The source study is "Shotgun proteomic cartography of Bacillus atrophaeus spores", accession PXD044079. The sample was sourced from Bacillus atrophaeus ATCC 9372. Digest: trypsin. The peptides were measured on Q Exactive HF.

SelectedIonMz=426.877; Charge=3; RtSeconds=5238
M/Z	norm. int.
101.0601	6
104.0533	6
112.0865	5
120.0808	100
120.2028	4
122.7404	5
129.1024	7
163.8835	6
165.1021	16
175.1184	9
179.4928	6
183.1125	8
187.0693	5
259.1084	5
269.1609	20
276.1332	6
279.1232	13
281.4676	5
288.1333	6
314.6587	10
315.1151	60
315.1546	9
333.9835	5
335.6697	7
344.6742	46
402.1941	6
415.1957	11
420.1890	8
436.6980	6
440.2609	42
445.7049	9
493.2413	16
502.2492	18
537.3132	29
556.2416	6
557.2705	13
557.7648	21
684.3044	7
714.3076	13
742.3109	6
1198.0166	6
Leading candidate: FQLSDIPPAPR and a calcium ion in place of two protons (+37.947 Da), position not fixed by the fragments (very likely)
Peak annotations: 120.0808 immonium F; 440.2609 y4; 537.3132 y5; 557.7648 y10-17^2+; 269.1609 y5^2+; 502.2492 y9^2+; 493.2413 y9-18^2+; 557.2705 y10-18^2+; 714.3076 a6; 445.7049 y8^2+; 175.1184 y1; 742.3109 b6; 276.1332 b2; 436.6980 y8-18^2+; 402.1941 y7^2+; 259.1084 b2-17; 112.0865 immonium R-17